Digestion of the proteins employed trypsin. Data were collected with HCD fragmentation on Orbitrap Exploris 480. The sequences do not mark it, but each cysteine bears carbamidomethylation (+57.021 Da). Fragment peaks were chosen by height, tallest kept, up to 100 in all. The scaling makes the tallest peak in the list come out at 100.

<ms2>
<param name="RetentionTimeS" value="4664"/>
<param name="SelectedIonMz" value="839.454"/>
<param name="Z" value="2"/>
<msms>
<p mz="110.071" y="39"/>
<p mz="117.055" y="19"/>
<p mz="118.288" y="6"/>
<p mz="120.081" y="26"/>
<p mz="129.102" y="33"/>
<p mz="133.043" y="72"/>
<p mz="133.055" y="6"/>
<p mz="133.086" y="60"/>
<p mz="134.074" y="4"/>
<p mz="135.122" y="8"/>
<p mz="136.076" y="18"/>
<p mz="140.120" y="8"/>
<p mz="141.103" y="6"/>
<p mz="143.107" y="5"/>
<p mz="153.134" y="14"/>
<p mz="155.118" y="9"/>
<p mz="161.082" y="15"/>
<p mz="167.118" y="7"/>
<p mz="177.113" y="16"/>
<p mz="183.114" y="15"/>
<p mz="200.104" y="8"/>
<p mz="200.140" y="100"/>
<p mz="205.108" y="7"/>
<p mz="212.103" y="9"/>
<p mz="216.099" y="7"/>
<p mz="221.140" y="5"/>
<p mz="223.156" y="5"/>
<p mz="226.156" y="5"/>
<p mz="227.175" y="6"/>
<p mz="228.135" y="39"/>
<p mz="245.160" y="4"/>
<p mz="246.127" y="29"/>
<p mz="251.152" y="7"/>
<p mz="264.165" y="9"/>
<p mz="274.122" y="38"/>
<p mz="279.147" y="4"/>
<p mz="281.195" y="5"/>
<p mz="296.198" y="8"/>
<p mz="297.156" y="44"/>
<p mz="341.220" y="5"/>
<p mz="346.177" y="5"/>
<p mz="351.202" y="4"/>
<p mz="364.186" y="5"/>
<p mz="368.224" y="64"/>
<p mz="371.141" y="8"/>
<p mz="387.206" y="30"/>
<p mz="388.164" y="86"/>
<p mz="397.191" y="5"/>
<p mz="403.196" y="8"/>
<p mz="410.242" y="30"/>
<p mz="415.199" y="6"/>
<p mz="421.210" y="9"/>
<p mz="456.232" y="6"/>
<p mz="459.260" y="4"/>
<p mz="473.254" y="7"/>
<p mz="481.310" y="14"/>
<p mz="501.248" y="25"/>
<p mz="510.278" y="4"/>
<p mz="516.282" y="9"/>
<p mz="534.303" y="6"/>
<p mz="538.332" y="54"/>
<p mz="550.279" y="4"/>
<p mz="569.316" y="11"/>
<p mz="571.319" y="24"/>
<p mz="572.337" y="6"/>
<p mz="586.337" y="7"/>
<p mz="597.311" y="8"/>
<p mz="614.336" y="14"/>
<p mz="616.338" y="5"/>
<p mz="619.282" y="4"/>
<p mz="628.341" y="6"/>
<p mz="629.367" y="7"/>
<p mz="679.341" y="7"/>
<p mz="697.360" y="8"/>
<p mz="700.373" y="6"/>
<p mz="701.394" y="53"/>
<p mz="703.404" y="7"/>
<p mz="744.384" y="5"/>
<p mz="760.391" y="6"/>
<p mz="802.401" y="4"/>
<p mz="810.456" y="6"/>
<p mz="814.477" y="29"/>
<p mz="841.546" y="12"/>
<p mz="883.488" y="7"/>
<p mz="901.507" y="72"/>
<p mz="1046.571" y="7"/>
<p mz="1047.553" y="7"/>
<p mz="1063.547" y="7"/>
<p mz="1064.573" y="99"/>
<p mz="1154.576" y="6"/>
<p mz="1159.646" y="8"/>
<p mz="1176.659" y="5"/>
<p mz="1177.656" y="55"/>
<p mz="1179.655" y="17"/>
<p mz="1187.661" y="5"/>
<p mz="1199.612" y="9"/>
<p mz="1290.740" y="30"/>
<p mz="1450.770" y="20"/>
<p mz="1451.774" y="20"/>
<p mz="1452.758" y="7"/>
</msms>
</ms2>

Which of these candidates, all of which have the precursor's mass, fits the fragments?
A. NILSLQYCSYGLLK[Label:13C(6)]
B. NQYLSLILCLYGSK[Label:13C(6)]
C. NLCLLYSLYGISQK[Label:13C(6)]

Answer: C

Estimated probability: 99%
Ions assigned: 153.134: y1, 281.195: y2, 368.224: y3, 481.310: y4, 538.332: y5, 701.394: y6, 814.477: y7, 901.507: y8, 1064.573: y9, 1177.656: y10, 1290.740: y11, 1450.770: y12, 228.135: b2, 388.164: b3, 501.248: b4, 614.336: b5, 135.122: y1-H2O, 264.165: y2-NH3, 351.202: y3-NH3, 883.488: y8-H2O, 1046.571: y9-H2O, 1047.553: y9-NH3, 1159.646: y10-H2O, 371.141: b3-NH3, 597.311: b5-NH3, 200.140: a2, 473.254: a4, 586.337: a5, 216.099: internal-SQ, 227.175: internal-LL, 246.127: internal-LC-CO, 274.122: internal-LC, 346.177: internal-LYS-H2O, 364.186: internal-LYS, 387.206: internal-LCL, 421.210: internal-SLYG, 133.043: imm(C(cam)), 136.076: imm(Y), 1451.774: y12 13C